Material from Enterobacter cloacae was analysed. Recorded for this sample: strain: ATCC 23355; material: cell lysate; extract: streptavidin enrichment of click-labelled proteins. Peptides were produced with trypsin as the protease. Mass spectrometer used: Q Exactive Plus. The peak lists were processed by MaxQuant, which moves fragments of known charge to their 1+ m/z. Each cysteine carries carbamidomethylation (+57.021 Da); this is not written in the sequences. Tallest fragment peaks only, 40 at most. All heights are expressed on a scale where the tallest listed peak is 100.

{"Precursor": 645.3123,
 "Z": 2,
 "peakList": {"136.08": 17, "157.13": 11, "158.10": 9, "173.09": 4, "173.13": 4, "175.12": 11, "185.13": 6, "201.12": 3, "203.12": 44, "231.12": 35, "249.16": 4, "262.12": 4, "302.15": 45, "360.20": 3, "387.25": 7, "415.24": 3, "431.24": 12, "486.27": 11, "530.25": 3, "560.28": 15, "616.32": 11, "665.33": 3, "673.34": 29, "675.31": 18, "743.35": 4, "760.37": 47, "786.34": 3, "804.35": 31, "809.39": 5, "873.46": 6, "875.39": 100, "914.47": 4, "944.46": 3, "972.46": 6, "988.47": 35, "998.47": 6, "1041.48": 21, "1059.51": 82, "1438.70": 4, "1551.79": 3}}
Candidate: MVAIAEDEAGQR (99%)
Precursor error: +1.5 ppm | Observed mass: 1288.610 Da | Order taken from the database: M1-V2, G10-Q11
Peak assignments: y_8 = 875.39 | y_10 = 1059.51 | b_3 = 302.15 | a_2 = 203.12 | y_9 = 988.47 | b_2 = 231.12 | y_7 = 804.35 | y_6 = 675.31 | y_5 = 560.28 | y_4 = 431.24 | AI-28 internal = 157.13 | y_1 = 175.12 | a_4 = 387.25 | AI internal = 185.13 | y_3 = 360.20 | y_7-18 = 786.34 | b_4 = 415.24